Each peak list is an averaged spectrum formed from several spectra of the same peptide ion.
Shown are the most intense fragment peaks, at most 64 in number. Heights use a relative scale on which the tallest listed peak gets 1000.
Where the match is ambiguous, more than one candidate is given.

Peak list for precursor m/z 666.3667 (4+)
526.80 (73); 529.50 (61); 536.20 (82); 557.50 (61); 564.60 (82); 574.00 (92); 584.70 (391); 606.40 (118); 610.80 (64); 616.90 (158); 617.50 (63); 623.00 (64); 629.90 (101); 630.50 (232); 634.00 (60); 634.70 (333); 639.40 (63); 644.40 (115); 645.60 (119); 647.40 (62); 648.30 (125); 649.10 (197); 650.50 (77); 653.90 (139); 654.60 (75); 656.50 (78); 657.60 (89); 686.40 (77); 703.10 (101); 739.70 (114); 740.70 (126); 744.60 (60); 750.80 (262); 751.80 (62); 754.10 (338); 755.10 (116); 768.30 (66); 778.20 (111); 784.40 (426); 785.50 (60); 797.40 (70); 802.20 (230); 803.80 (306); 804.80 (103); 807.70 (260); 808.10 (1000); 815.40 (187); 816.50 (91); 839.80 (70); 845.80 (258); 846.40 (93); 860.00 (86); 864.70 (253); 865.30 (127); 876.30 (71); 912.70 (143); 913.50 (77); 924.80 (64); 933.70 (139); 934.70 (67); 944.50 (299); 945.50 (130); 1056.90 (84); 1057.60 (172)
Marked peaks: 557.50 = y5 | 686.40 = y6 +E | 815.40 = y7 +E | 944.50 = y8 +E | 1057.60 = y9 +L | 647.40 = y11++ +HV | 584.70 = y15+++ | 933.70 = y16++ +D | 1056.90 = y18++ +FV | 784.40 = y20+++ +TH | 808.10 = y21+++ +A | 754.10 = b14++ | 803.80 = b15++ +V | 860.00 = b16++ +L | 816.50 = y7 isotope | 945.50 = y8 isotope
Proposed peptide: AGIATHFVDSEKLHVLEEELLALK - 99%
Modifications: none; Elemental formula: C121H196N30O37; Calculated mass: 2661.4378 Da; Matched intensity: 41%; Backbone bonds with an ion: 12 of 23; Protein match: 3-hydroxyisobutyryl-CoA hydrolase, mitochondrial (Hibch, Q5XIE6); Protein positions: 209-232; Protein's organism: Rattus norvegicus; Order not shown by the fragments: A1-I3, T5-H6, F7-V8, S10-L13, L20-K24

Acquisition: Sampled organism(s): Rattus norvegicus. Dissociation method: CID. Fragment tolerance: 0.5 m/z.